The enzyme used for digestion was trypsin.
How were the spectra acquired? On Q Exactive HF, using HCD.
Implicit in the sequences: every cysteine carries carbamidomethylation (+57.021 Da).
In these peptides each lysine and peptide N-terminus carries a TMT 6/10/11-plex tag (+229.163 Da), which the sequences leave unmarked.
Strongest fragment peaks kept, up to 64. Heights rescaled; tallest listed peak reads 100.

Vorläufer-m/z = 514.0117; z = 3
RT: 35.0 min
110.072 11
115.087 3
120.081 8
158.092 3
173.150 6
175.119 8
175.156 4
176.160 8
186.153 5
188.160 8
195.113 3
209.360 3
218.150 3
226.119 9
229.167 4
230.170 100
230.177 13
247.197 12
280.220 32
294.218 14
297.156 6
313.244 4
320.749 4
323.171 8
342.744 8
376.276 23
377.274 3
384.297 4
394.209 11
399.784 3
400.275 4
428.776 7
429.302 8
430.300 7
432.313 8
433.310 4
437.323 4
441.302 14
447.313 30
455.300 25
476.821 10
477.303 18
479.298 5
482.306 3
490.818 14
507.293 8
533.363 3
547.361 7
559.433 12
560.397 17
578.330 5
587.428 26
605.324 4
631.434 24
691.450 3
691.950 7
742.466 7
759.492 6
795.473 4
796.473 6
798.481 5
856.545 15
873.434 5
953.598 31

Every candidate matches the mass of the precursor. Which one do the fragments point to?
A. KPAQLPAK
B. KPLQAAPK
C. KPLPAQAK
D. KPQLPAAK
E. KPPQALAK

Answer: E

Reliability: confident
Fragment assignments:
376.276 y1
447.313 y2
560.397 y3
631.434 y4
759.492 y5
856.545 y6
428.776 y6++
953.598 y7
477.303 y7++
587.428 b1
294.218 b1++
342.744 b2++
455.300 b4++
490.818 b5++
547.361 b6++
429.302 y2-H2O
742.466 y5-NH3
482.306 b5-NH3++
559.433 a1
195.113 internal PP
226.119 internal PQ
297.156 internal PQA
323.171 internal PPQ
394.209 internal PPQA
507.293 internal PPQAL
578.330 internal PPQALA
230.170 cleaved tag